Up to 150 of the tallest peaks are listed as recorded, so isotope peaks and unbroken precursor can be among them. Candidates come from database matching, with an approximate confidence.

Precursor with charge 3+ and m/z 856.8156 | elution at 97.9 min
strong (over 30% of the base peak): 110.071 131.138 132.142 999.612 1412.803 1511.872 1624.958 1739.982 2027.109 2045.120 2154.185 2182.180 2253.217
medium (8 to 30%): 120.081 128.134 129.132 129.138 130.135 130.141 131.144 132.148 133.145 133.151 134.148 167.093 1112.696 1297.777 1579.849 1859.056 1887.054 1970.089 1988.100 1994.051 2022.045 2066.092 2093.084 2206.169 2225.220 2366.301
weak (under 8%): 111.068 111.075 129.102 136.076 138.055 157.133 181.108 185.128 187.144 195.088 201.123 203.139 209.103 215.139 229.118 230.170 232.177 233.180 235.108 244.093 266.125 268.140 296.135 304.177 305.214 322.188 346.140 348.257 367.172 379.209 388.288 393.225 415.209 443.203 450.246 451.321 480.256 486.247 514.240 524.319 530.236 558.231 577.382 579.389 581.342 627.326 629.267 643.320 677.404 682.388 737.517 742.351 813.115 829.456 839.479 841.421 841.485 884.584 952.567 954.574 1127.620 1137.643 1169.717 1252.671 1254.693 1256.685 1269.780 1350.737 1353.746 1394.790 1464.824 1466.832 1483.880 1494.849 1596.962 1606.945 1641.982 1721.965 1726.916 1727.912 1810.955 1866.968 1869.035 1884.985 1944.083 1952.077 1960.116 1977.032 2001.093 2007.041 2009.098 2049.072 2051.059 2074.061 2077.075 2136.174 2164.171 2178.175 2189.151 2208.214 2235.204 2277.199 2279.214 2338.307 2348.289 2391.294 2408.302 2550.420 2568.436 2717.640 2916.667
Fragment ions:
- 203.139: y2
- 524.319: y5
- 581.342: y6
- 682.388: y7
- 829.456: y8
- 737.517: b1
- 884.584: b2
- 999.612: b3
- 1112.696: b4
- 1169.717: b5
- 1297.777: b6
- 1412.803: b7
- 1511.872: b8
- 1624.958: b9
- 1739.982: b10
- 1887.054: b11
- 1988.100: b12
- 2045.120: b13
- 2182.180: b14
- 2253.217: b15
- 2366.301: b16
- 185.128: y2-H2O
- 627.326: y12-H2O++
- 1394.790: b7-H2O
- 1494.849: b8-NH3
- 1606.945: b9-H2O
- 1721.965: b10-H2O
- 1869.035: b11-H2O
- 1970.089: b12-H2O
- 2027.109: b13-H2O
- 2164.171: b14-H2O
- 2235.204: b15-H2O
- 2348.289: b16-H2O
- 1269.780: a6
- 1483.880: a8
- 1596.962: a9
- 1859.056: a11
- 1960.116: a12
- 2154.185: a14
- 2225.220: a15
- 2338.307: a16
- 2568.436: parent
- 167.093: internal GH-CO
- 181.108: internal HA-CO
- 195.088: internal GH
- 201.123: internal DL-CO
- 209.103: internal HA
- 229.118: internal DL
- 244.093: internal QD
- 266.125: internal GHA
- 296.135: internal TGH
- 322.188: internal HAL
- 367.172: internal TGHA
- 379.209: internal GHAL
- 393.225: internal HALA
- 443.203: internal FTGH
- 110.071: Imm-H
- 120.081: Imm-F
- 305.214: tag ion
- 128.134: reporter
- 129.132: reporter
- 129.138: reporter
- 130.135: reporter
- 130.141: reporter
- 131.138: reporter
- 131.144: reporter
- 132.142: reporter
- 132.148: reporter
- 133.145: reporter
- 133.151: reporter
- 134.148: reporter
- 111.075: Imm-H M+1
Peptide call: [TMTpro]-K[TMTpro]FDLGQDVIDFTGHALAL
Confidence: 99%
Monoisotopic mass: 2567.4245 Da
Precursor error: +0.2 ppm
Share of listed intensity explained: 83%
Bond coverage: 16 of 17
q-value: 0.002
Protein match: Rab GDP dissociation inhibitor alpha (Gdi1, P50398)
Location: 174-191
Taxon: Rattus norvegicus
Observed mass: 2567.425 Da
Cleavage: one end was not made by the enzyme
Residues the ladder does not order: A17-L18

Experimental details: The analysed material came from Rattus norvegicus. Conditions of this sample: material: hippocampus; time: aged (70 weeks old at start); tmt mix: ethanol gavage and water gavage rats; fraction: 9. Protein digestion was performed with trypsin. MS instrument: Q Exactive HF.